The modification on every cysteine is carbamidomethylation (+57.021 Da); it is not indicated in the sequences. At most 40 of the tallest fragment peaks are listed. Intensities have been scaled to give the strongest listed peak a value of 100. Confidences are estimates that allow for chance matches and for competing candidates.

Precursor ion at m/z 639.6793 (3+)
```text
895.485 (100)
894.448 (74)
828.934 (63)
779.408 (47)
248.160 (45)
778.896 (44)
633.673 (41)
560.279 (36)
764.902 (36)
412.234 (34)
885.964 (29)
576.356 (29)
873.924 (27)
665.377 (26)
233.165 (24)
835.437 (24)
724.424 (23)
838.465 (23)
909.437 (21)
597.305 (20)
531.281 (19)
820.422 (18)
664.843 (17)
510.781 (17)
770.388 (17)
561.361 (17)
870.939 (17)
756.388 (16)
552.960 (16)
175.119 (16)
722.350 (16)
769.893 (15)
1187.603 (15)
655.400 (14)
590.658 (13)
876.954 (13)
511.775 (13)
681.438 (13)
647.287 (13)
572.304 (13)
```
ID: not identified
Neutral mass: 1916.016 Da

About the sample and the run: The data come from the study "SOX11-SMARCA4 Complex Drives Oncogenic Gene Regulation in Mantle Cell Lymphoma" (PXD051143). The sample was taken from Homo sapiens. Conditions of this sample: strain: JVM2; material: nuclear protein extract; genotype: BioID2 only (control); treatment: doxycycline 0.1 ug/mL and biotin 50 uM; time: 24 h; extract: streptavidin pull-down of biotinylated proteins. Protease: trypsin. Spectra from Orbitrap Fusion Lumos, fragmentation method HCD.